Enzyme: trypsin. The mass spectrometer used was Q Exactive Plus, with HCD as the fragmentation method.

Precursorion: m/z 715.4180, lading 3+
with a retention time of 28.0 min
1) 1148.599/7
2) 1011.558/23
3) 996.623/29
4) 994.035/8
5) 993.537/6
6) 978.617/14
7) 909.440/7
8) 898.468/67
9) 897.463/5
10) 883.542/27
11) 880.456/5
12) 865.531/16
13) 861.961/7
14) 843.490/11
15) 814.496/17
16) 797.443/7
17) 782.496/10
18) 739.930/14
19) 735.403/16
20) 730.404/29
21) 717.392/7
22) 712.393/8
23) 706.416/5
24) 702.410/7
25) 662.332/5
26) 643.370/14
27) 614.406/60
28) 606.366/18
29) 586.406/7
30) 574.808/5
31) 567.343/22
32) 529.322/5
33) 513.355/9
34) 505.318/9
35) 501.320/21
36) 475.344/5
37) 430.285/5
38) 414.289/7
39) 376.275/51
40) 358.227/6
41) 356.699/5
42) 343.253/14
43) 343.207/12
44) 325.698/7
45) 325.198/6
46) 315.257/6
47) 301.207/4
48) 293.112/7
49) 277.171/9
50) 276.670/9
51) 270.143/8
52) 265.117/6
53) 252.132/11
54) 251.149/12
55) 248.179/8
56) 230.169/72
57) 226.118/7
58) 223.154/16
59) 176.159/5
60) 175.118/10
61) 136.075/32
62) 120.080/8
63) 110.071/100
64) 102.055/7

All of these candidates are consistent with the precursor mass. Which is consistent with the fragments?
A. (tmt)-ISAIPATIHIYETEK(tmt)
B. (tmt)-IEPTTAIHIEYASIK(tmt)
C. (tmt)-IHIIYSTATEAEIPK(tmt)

Best fit: A
Matched b and y ions by option: 17 for A, 2 for B and 5 for C.

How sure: near certain, 99%
Interpreted peaks: imm E 102.06 | imm H 110.07 | imm Y 136.08 | internal-IH-CO 223.15 | whole tag 230.17 | internal-IH 251.15 | internal-PAT-H2O 252.13 | internal-YE-CO 265.12 | internal-PAT 270.14 | internal-YE 293.11 | a1 315.26 | b1 343.25 | y1 376.28 | b2 430.29 | b3 501.32 | y2 505.32 | b9²⁺ 567.34 | y7²⁺ 574.81 | a4 586.41 | y3 606.37 | b4 614.41 | y10²⁺ 717.39 | y4 735.40 | b6 782.50 | b7-H2O 865.53 | y5-H2O 880.46 | b7 883.54 | y5 898.47 | b8-H2O 978.62 | y6-H2O 993.54 | b8 996.62 | y6 1011.56 | y7 1148.60